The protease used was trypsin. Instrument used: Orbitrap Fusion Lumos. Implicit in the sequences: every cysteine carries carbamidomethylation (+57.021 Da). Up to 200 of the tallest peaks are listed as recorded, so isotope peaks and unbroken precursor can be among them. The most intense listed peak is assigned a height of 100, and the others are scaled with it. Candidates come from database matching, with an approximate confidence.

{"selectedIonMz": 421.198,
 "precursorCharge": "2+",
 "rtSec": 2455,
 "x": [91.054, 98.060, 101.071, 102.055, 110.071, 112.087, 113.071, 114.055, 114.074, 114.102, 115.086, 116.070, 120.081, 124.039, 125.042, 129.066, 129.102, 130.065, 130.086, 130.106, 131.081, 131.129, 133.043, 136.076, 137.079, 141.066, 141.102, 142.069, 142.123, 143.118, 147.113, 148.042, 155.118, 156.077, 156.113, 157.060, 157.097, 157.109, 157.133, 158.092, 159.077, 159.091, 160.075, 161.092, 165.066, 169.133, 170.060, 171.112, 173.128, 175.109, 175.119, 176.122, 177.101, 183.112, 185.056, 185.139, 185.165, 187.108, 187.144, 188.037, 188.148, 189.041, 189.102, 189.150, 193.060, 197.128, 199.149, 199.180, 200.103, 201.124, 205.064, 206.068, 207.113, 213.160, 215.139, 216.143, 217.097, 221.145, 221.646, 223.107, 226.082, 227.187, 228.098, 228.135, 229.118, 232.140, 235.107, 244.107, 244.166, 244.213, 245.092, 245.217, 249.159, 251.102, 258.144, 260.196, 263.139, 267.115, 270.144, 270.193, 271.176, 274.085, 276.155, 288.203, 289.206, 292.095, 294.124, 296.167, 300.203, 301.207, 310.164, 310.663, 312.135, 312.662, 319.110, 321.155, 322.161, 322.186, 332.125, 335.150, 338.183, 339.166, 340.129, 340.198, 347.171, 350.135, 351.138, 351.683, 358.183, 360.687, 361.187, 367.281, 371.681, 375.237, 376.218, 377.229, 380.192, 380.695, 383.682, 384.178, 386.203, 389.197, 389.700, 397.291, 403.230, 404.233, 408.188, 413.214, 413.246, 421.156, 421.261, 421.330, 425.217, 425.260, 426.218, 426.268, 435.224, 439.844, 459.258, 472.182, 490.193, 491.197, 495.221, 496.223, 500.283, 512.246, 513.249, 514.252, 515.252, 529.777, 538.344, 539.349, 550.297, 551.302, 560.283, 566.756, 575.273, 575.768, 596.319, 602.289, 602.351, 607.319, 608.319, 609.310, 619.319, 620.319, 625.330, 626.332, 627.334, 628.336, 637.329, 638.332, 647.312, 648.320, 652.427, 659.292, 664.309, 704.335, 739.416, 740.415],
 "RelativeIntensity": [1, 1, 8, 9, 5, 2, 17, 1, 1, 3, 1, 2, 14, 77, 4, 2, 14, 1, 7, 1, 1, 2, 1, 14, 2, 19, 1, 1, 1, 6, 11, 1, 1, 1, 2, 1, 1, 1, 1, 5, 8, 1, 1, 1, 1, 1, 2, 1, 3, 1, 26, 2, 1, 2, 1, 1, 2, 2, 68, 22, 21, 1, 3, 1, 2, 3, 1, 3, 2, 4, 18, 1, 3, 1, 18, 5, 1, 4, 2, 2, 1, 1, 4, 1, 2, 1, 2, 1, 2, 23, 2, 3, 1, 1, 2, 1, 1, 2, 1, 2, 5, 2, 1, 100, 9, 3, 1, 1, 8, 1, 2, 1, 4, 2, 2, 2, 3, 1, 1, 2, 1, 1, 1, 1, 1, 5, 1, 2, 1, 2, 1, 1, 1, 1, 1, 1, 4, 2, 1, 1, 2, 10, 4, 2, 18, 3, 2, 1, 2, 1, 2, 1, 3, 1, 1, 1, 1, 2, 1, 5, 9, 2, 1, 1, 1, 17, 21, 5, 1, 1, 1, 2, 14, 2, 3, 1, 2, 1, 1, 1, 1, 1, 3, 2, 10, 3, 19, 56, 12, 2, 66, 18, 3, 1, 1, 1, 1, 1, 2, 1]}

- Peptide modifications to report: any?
  Yes, report oxidation on M2.

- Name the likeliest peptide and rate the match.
  - GM[+15.9949]SFDIR | secure

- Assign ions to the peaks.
  112.087 = imm R-NH3 | 120.081 = imm F | 141.066 = b2-CH4SO | 142.069 = b2-CH4SO isotope | 157.109 = y1-H2O | 158.092 = y1-NH3 | 175.119 = y1 | 176.122 = y1 isotope | 205.064 = b2 | 206.068 = b2 isotope | 228.098 = b3-CH4SO | 270.193 = y2-H2O | 271.176 = y2-NH3 | 274.085 = b3-H2O | 288.203 = y2 | 289.206 = y2 isotope | 292.095 = b3 | 310.164 = y5-H2O 2+ | 310.663 = y5-H2O 2+ isotope | 332.125 = SFD-H2O internal | 350.135 = SFD internal | 351.138 = SFD internal isotope | 383.682 = y6-H2O 2+ | 386.203 = y3-NH3 | 389.197 = prec-CH4SO 2+ | 389.700 = prec-CH4SO 2+ isotope | 403.230 = y3 | 404.233 = y3 isotope | 490.193 = b5-CH4SO | 491.197 = b5-CH4SO isotope | 550.297 = y4 | 551.302 = y4 isotope | 619.319 = y5-H2O | 620.319 = y5-H2O isotope | 637.329 = y5 | 638.332 = y5 isotope